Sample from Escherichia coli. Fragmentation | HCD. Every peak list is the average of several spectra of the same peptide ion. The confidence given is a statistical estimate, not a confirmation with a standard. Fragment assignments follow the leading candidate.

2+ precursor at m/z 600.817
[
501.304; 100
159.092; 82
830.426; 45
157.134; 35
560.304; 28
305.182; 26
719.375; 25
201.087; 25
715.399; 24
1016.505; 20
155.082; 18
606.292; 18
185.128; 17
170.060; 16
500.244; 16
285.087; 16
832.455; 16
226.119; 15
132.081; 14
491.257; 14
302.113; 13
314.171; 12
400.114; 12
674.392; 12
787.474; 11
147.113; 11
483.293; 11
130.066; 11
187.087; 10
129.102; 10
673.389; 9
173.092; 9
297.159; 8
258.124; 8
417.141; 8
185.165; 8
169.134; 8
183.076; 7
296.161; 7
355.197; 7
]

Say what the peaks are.
147.113 -> y1, 305.182 -> y3, 501.304 -> y5, 715.399 -> y7, 830.426 -> y8, 1016.505 -> y9, 185.128 -> b2, 129.102 -> y1-H2O, 483.293 -> y5-H2O, 500.244 -> y9-NH3^2, 157.134 -> a2, 258.124 -> internal AW, 302.113 -> internal WD, 355.197 -> internal PVGT, 417.141 -> internal WDD, 159.092 -> Imm-W

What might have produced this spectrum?
LAWDDVPVGTK, probability 99%

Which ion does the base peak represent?
m/z 501.304 is labelled y5, which refers to the last 5 residues (PVGTK), charge 1+.

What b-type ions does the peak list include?
b2.

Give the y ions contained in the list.
y1, y3, y5, y7, y8 and y9.

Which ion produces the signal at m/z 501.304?
m/z 501.304 is labelled y5, which refers to the last 5 residues (PVGTK), charge 1+.